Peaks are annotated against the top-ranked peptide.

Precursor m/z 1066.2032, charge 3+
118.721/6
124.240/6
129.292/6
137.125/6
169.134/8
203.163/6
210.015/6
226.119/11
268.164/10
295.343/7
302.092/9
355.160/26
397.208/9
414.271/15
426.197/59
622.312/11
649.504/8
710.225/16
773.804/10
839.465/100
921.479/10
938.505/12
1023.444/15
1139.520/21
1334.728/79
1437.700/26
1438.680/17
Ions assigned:
| m/z | ion |
|---|---|
| 414.27 | y4 |
| 839.47 | y8 |
| 1334.73 | y13 |
| 1139.52 | b11 |
| 1437.70 | b14 |
| 921.48 | y18-NH3 2+ |
| 1023.44 | b10-NH3 |
| 226.12 | int(PQ) |
| 268.16 | int(AVP) |
| 355.16 | int(PQE) |
| 397.21 | int(EAPV) |
| 426.20 | int(PQEA) |
Peptide matches:
1. QAASESHETVVQAVPQEAPVAEVPAEQPVAK, tentative

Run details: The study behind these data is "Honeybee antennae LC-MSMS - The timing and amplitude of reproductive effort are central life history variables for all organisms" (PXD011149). Species sampled: Apis mellifera. Proteolysis: trypsin. Run on Q Exactive.